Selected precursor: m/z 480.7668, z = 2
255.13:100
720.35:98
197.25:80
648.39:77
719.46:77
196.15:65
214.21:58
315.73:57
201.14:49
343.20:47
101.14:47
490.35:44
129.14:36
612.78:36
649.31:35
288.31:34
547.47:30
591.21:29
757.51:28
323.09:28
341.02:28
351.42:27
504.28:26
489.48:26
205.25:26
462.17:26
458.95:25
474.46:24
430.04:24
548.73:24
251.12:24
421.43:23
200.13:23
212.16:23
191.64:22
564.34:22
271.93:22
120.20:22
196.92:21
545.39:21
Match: QIAGTFAPR
Reliability: confident
Close rivals: n/a
Modified residues: none
Chemical formula: C43H69N13O12
Error: +0.2 ppm
Intensity explained: 28%
Cleavages seen: 4 of 8
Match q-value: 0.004
Protein match: Uncharacterized protein (CHLRE_03g145207v5, A0A2K3DV90)
Residues: 64-72
Annotation: {"y3": 343.20, "y4": 490.35, "y6": 648.39, "y7": 719.46, "y7-18^2": 351.42, "a1": 101.14, "a2": 214.21, "F immonium": 120.20, "y6 isotope": 649.31}

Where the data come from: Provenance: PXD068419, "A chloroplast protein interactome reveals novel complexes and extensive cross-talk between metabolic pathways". Sample origin: Chlamydomonas reinhardtii. Conditions of this sample: material: cells; genotype: expressing Venus-3xFLAG-tagged chloroplast protein; treatment: anti-FLAG affinity purification; medium: TP medium, air bubbling, 150 umol photons m-2 s-1 light; extract: FLAG pull-down eluate, in-gel tryptic digest. The protease used was trypsin. Source instrument: Orbitrap Fusion Lumos. Expect fragment mass errors of up to 0.5 m/z.